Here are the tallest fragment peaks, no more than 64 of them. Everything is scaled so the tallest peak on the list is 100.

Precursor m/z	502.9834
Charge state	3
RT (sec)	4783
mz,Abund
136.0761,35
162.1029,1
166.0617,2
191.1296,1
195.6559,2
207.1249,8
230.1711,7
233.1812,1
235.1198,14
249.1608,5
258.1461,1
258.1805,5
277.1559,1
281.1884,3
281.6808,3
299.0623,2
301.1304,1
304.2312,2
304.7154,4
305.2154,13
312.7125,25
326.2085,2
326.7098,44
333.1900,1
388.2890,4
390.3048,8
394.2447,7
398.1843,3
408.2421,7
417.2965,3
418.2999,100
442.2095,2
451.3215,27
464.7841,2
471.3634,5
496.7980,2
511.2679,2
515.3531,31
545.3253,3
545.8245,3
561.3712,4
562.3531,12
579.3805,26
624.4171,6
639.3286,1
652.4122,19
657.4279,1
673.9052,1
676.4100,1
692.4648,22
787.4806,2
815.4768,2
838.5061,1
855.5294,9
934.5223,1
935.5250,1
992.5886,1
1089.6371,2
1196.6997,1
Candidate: (tmtpro)-LPHYLQK(tmtpro) (prob. 0.99)
Calculated monoisotopic mass: 1505.9215 Da
Bonds covered: 6 of 6
Taxon: Mus musculus
Neutral mass: 1505.928 Da
Residues whose order the peaks leave open: none
Ion assignments: 418.2999 -> b1, 326.7098 -> b3²⁺, 136.0761 -> imm(Y), 515.3531 -> b2, 451.3215 -> y1, 579.3805 -> y2, 692.4648 -> y3, 652.4122 -> b3, 235.1198 -> PH internal, 305.2154 -> cleaved tag, 562.3531 -> y2-NH3, 855.5294 -> y4, 207.1249 -> PH-CO internal, 390.3048 -> a1, 408.2421 -> b4²⁺, 624.4171 -> a3, 249.1608 -> YL-CO internal, 561.3712 -> y2-H2O, 398.1843 -> PHY internal, 545.8245 -> y6²⁺ 13C, 545.3253 -> y6²⁺, 281.6808 -> y2-NH3²⁺, 815.4768 -> b4, 464.7841 -> b5²⁺, 787.4806 -> a4, 496.7980 -> y5²⁺, 1089.6371 -> y6, 511.2679 -> PHYL internal, 838.5061 -> y4-NH3, 992.5886 -> y5, 301.1304 -> HY internal, 277.1559 -> YL internal, 639.3286 -> PHYLQ internal

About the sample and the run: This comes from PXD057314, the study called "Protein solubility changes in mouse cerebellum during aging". The sample was prepared from Mus musculus. The sample: run type: fraction series; material: cerebellum; fraction: 30. Proteins were subjected to digestion with trypsin. These are HCD spectra acquired on Orbitrap Exploris 480.